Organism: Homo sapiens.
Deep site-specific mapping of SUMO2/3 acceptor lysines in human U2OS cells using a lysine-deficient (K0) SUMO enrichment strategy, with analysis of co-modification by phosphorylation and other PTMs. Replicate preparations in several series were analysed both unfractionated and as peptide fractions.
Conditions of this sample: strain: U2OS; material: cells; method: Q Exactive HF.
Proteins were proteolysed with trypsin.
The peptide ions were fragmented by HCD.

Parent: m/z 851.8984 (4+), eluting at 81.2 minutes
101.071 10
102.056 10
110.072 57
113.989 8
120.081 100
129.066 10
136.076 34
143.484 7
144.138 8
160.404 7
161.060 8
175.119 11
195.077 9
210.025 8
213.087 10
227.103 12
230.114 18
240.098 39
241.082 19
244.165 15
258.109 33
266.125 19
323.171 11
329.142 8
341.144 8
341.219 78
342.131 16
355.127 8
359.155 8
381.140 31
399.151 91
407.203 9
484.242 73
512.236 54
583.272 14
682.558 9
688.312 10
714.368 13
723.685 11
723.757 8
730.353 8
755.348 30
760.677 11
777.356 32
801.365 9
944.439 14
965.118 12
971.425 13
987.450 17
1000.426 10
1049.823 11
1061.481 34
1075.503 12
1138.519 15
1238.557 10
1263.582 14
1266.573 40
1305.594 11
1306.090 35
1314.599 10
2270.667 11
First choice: QETGIAGHPTYQFSANTGPAHYMTEGHLTMR picked at isotope +1
Posterior probability: 0.65
Competing matches: QETGIAGHPTYQFSAN(+0.98)TGPAHYMTEGHLTMR 0.15; something else 0.20
The 1 Da shift has two readings: isotope or deamidation.
Assigned peaks (best match):
ion	m/z
y1	175.119
y3	407.203
y6	714.368
y9	1075.503
y10	1238.557
y11^2	688.312
y18^2	987.450
y23^2	1305.594
b2	258.109
b3	359.155
b2-18	240.098
b2-17	241.082
b3-18	341.144
b3-17	342.131
b4-17	399.151
b5-17	512.236
b6-17	583.272
b8-17	777.356
b11-17	1138.519
b12-17	1266.573
a1	101.071
a2	230.114
int AG	129.066
int AGH	266.125
Imm-E	102.056
Imm-H	110.072
Imm-F	120.081
Imm-Y	136.076
y23^2 iso1	1306.090